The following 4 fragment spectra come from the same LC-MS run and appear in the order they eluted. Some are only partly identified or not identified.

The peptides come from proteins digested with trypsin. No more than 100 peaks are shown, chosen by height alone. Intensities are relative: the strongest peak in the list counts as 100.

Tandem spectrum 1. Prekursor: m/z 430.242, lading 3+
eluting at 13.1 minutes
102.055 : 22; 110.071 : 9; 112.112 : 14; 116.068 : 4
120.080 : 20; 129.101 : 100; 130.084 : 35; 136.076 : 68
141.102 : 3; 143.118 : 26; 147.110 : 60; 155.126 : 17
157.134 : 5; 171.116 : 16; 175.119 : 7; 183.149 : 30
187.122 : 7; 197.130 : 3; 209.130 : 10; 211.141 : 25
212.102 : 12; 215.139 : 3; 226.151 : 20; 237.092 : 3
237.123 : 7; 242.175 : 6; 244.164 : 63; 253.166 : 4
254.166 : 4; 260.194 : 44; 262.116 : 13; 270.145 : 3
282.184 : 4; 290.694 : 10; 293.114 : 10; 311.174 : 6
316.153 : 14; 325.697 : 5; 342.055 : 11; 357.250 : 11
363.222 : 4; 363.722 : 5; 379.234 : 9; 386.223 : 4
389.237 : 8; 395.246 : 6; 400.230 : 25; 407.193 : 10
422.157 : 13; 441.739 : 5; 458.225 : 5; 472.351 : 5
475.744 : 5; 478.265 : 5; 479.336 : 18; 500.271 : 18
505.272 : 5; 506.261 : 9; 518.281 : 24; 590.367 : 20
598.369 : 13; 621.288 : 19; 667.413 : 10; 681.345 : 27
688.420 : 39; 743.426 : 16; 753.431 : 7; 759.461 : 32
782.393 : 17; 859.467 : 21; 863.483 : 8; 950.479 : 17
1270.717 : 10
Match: (+26)-LAKPATYEEIK
Estimated confidence: 0.85
Also possible: something else, 0.15
Calculated monoisotopic mass: 1287.7075 Da
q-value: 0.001
Order not shown by the fragments: L1-A2, P4-A5
Peak labels: 102.055 [imm E] | 112.112 [a(1)] | 129.101 [y(1)-H2O] | 130.084 [y(1)-NH3] | 136.076 [imm Y] | 147.110 [y(1)] | 183.149 [a(2)] | 211.141 [b(2)] | 254.166 [b(5)^2] | 260.194 [y(2)] | 270.145 [int. PAT] | 386.223 [b(7)^2] | 389.237 [y(3)] | 422.157 [int. YEE] | 441.739 [b(8)-H2O^2] | 475.744 [y(8)^2] | 500.271 [y(4)-H2O] | 506.261 [b(9)-H2O^2] | 518.281 [y(4)] | 590.367 [b(6)-H2O] | 681.345 [y(5)] | 753.431 [b(7)-H2O] | 782.393 [y(6)] | 950.479 [y(8)]

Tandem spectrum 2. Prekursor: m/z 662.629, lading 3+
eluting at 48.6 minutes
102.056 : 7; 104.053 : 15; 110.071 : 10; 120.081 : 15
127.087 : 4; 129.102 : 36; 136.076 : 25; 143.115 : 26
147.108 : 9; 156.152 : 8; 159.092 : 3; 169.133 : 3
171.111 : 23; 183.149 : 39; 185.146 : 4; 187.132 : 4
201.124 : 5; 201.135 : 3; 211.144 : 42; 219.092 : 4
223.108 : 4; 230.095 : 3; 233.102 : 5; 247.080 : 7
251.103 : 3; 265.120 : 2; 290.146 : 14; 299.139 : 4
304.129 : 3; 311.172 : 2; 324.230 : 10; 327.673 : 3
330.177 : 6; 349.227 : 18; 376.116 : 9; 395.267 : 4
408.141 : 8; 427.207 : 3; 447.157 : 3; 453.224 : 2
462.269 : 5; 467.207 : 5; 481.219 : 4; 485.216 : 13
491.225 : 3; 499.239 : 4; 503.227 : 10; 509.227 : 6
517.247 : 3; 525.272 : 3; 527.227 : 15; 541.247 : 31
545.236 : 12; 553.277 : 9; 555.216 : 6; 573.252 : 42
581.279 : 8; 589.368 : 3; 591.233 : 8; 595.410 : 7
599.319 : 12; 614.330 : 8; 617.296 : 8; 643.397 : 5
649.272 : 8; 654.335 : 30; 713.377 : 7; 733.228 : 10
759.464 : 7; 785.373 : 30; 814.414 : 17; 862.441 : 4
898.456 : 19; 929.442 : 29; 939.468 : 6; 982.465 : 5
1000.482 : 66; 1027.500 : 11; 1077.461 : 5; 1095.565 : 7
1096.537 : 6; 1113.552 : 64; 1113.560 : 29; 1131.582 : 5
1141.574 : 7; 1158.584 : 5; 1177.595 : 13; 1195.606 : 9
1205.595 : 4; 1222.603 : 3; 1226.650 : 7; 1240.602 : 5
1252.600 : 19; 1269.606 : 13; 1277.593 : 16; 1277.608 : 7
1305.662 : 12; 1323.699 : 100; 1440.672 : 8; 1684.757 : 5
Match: VAMDEYYSELMLGGHN(deam)R
Estimated confidence: 0.99
Calculated monoisotopic mass: 1984.8659 Da
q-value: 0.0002
Order not shown by the fragments: V1-A2, M3-E5, Y7-S8, N16-R17
Peak labels: 102.056 [imm E] | 104.053 [imm M] | 110.071 [imm H] | 136.076 [imm Y] | 143.115 [a(2)] | 171.111 [b(2)] | 290.146 [y(2)] | 327.673 [y(6)^2] | 376.116 [int. MDE] | 408.141 [int. DEY] | 427.207 [y(3)] | 447.157 [int. AMDE] | 467.207 [y(4)-NH3] | 541.247 [y(5)] | 654.335 [y(6)] | 785.373 [y(7)] | 898.456 [y(8)] | 1027.500 [y(9)] | 1096.537 [y(10)-H2O] | 1277.593 [y(11)] | 1440.672 [y(12)]

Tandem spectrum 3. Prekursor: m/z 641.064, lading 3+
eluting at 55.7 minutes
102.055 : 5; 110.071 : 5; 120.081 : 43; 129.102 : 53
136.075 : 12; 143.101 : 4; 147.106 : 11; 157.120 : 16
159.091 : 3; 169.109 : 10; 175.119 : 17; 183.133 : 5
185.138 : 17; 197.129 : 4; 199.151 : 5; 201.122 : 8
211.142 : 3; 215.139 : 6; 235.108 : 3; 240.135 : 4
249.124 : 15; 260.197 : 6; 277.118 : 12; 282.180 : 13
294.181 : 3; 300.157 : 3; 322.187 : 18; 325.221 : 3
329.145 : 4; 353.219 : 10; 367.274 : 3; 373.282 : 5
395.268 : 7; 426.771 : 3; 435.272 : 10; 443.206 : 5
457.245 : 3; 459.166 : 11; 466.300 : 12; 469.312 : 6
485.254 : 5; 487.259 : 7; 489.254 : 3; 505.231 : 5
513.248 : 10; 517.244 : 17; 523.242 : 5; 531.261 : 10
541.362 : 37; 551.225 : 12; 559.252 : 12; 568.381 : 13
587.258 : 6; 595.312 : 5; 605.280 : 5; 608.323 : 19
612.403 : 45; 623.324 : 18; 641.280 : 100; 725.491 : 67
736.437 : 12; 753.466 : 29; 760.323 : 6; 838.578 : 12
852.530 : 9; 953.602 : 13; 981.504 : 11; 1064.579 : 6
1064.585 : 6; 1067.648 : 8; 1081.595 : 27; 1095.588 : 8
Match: GVLKAVANVNDIIAPALIK isolated at M+2
Estimated confidence: 0.99
Calculated monoisotopic mass: 1918.1615 Da
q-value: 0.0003
Order not shown by the fragments: G1-A5, A7-N8, P15-A16, I18-K19
Peak labels: 129.102 [a(2)] | 240.135 [int. APA] | 260.197 [y(2)] | 282.180 [int. IAP] | 329.145 [int. VND] | 353.219 [int. IAPA] | 373.282 [y(3)] | 395.268 [int. IIAP] | 426.771 [b(9)^2] | 469.312 [b(5)] | 541.362 [y(5)] | 568.381 [b(6)] | 612.403 [y(6)] | 725.491 [y(7)] | 736.437 [b(8)-NH3] | 753.466 [b(8)] | 838.578 [y(8)] | 852.530 [b(9)] | 953.602 [y(9)] | 1064.579 [b(11)-NH3] | 1067.648 [y(10)] | 1081.595 [b(11)]

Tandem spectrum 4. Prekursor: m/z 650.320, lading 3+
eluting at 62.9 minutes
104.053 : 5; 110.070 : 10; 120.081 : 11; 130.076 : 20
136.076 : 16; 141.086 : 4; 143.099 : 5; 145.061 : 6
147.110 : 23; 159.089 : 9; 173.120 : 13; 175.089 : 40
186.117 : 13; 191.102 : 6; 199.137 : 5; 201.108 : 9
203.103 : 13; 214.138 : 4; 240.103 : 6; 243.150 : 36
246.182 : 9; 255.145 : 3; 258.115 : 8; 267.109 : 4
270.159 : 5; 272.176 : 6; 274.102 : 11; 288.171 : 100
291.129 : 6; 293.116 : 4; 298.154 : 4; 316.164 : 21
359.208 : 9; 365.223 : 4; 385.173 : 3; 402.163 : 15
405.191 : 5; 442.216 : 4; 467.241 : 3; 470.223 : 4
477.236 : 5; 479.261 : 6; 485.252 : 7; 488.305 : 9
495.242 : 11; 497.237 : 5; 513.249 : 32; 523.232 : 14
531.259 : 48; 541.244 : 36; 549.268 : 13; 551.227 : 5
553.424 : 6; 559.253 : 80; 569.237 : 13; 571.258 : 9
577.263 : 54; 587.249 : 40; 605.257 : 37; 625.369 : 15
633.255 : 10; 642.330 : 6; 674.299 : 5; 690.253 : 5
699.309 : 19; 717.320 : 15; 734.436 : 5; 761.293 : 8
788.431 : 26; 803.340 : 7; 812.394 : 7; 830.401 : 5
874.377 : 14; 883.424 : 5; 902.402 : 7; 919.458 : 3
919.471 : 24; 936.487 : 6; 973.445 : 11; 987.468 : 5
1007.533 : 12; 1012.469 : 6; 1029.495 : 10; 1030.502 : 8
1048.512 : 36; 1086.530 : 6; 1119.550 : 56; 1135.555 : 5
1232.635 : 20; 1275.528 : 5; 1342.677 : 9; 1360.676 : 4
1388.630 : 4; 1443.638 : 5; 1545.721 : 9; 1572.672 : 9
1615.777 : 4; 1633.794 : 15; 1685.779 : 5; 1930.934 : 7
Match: W(ox)LSGEQLAEMYHELVK
Estimated confidence: 0.75
Also possible: something else, 0.25
Peak labels: 104.053 [imm M] | 110.070 [imm H] | 136.076 [imm Y] | 145.061 [int. SG] | 147.110 [y(1)] | 159.089 [imm W] | 175.089 [a(1)] | 246.182 [y(2)] | 267.109 [int. HE] | 274.102 [int. SGE] | 288.171 [a(2)] | 298.154 [b(2)-H2O] | 316.164 [b(2)] | 402.163 [int. SGEQ] | 442.216 [b(4)-H2O] | 479.261 [int. HELV] | 488.305 [y(4)] | 571.258 [b(5)-H2O] | 625.369 [y(5)] | 699.309 [b(6)-H2O] | 717.320 [b(6)] | 788.431 [y(6)] | 812.394 [b(7)-H2O] | 830.401 [b(7)] | 883.424 [b(8)-H2O] | 919.471 [y(7)] | 1012.469 [b(9)-H2O] | 1048.512 [y(8)] | 1119.550 [y(9)] | 1232.635 [y(10)] | 1342.677 [y(11)-H2O] | 1360.676 [y(11)] | 1443.638 [b(12)-H2O] | 1572.672 [b(13)-H2O] | 1615.777 [y(14)-H2O] | 1633.794 [y(14)] | 1685.779 [b(14)-H2O]